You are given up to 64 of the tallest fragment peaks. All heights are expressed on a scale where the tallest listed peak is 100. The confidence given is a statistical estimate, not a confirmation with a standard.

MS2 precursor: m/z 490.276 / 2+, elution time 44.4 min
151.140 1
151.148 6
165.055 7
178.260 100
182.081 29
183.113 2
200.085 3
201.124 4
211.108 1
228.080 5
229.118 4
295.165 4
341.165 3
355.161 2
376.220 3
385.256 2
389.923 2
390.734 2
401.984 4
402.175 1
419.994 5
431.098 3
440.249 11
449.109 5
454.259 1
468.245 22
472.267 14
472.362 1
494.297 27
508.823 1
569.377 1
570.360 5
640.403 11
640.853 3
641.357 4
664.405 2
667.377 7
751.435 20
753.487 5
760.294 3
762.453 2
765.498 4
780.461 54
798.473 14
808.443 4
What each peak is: y1 +Y (182.081), y2 +L (295.165), y4 +KA (494.297), y6 +GI (664.405), y7 +S (751.435), y7++ (376.220), b2 +EV (229.118), b8 (798.473), b2-H2O (211.108), b4-H2O (355.161), b5-H2O (468.245), b7-H2O (667.377), b8-H2O (780.461), b8-H2O++ (390.734), a2 (201.124)
Proposed peptide: EVSGIKALY, 0.99
Mods: none
Molecular formula: C45H74N10O14
Intensity explained: 47%
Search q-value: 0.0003
Protein: Lamin-B2 (LMNB2, Q03252)
Residues: 88-96
Taxon: Homo sapiens

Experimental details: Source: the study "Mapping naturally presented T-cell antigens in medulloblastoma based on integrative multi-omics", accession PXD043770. The sample is from Homo sapiens. Experimental condition: material: brain tumor tissue; clinical group: medulloblastoma; extract: HLA class I immunoprecipitation (W6/32). Was there a digestion step? No, the peptides were measured without protease treatment. Instrument: Orbitrap Fusion Lumos; fragmentation: CID.